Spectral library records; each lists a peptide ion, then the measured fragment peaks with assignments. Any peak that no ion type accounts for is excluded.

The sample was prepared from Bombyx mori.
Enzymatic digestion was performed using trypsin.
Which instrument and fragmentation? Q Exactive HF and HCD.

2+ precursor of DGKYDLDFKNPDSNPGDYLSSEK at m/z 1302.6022
```
m/z: 129.103 | I: 70 y1-H2O
m/z: 130.087 | I: 8 y1-NH3
m/z: 136.076 | I: 14 Y immonium
m/z: 147.113 | I: 14 y1
m/z: 186.124 | I: 8 internal GK
m/z: 258.146 | I: 8 y2-H2O
m/z: 270.109 | I: 10 internal PGD
m/z: 283.141 | I: 16 b3-H2O
m/z: 301.151 | I: 12 b3
m/z: 363.189 | I: 22 y3
m/z: 446.205 | I: 10 b4-H2O
m/z: 450.221 | I: 50 y4
m/z: 464.215 | I: 22 b4
m/z: 563.305 | I: 22 y5
m/z: 579.243 | I: 35 b5
m/z: 692.327 | I: 30 b6
m/z: 726.370 | I: 53 y6
m/z: 789.341 | I: 8 b7-H2O
m/z: 807.354 | I: 52 b7
m/z: 841.404 | I: 8 y7
m/z: 898.419 | I: 8 y8
m/z: 954.423 | I: 22 b8
m/z: 977.460 | I: 9 y9-H2O
m/z: 995.471 | I: 100 y9
m/z: 1064.512 | I: 8 b9-H2O
m/z: 1082.521 | I: 36 b9
m/z: 1109.515 | I: 14 y10
m/z: 1178.551 | I: 33 b10-H2O
m/z: 1196.554 | I: 70 b10
m/z: 1245.082 | I: 18 y22^2
m/z: 1245.584 | I: 34 y22^2 M+1
m/z: 1276.583 | I: 10 b11-NH3
m/z: 1294.089 | I: 54 prec-NH3^2
m/z: 1311.577 | I: 8 y12
m/z: 1390.622 | I: 8 b12-H2O
m/z: 1391.616 | I: 9 b12-NH3
m/z: 1505.654 | I: 8 y14-NH3
m/z: 1522.668 | I: 34 y14
m/z: 1609.717 | I: 20 b14
m/z: 1650.765 | I: 14 y15
m/z: 1797.835 | I: 19 y16
m/z: 1878.819 | I: 8 b17
```
Posterior probability: 90%
Lower-ranked matches: DGKYDLDFKNPSDNPGDYLSSEK - 10%

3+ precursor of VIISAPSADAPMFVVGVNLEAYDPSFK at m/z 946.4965
```
m/z: 120.081 | I: 100 F immonium
m/z: 129.103 | I: 49 y1-H2O
m/z: 130.087 | I: 13 y1-NH3
m/z: 136.076 | I: 69 Y immonium
m/z: 147.113 | I: 20 y1
m/z: 173.129 | I: 10 internal IS-CO
m/z: 183.114 | I: 8 internal IS-H2O
m/z: 185.093 | I: 9 internal PS
m/z: 185.166 | I: 36 a2
m/z: 200.140 | I: 10 internal NL-CO
m/z: 201.125 | I: 22 internal IS
m/z: 213.161 | I: 40 b2
m/z: 228.136 | I: 12 internal NL
m/z: 326.245 | I: 11 b3
m/z: 371.158 | I: 8 internal PSAD
m/z: 442.195 | I: 10 internal PSADA
m/z: 466.305 | I: 19 b5-H2O
m/z: 478.268 | I: 64 y4
m/z: 484.315 | I: 12 b5
m/z: 593.296 | I: 17 y5
m/z: 756.360 | I: 15 y6
m/z: 827.397 | I: 21 y7
m/z: 925.512 | I: 11 b10
m/z: 956.440 | I: 28 y8
m/z: 1069.526 | I: 14 y9
m/z: 1153.604 | I: 9 b12
m/z: 1177.578 | I: 19 y22^2
m/z: 1183.570 | I: 24 y10
m/z: 1282.643 | I: 9 y11
m/z: 1339.660 | I: 27 y12
m/z: 1399.730 | I: 8 b14
m/z: 1438.733 | I: 12 y13
```
Posterior probability: 99%

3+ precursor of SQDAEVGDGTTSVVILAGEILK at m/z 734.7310
```
m/z: 129.103 | I: 63 y1-H2O
m/z: 130.087 | I: 23 y1-NH3
m/z: 147.113 | I: 51 y1
m/z: 216.099 | I: 40 b2
m/z: 258.109 | I: 17 internal AGE
m/z: 260.198 | I: 25 y2
m/z: 300.156 | I: 16 internal AEV
m/z: 329.147 | I: 26 internal VGDG
m/z: 331.126 | I: 22 b3
m/z: 371.194 | I: 26 internal LAGE
m/z: 531.205 | I: 26 b5
m/z: 559.347 | I: 85 y5
m/z: 630.279 | I: 27 b6
m/z: 630.384 | I: 100 y6
m/z: 743.468 | I: 89 y7
m/z: 856.553 | I: 86 y8
m/z: 955.622 | I: 80 y9
m/z: 1130.462 | I: 25 b12-H2O
m/z: 1229.527 | I: 13 b13-H2O
m/z: 1247.543 | I: 19 b13
m/z: 1346.613 | I: 19 b14
```
Posterior probability: 99%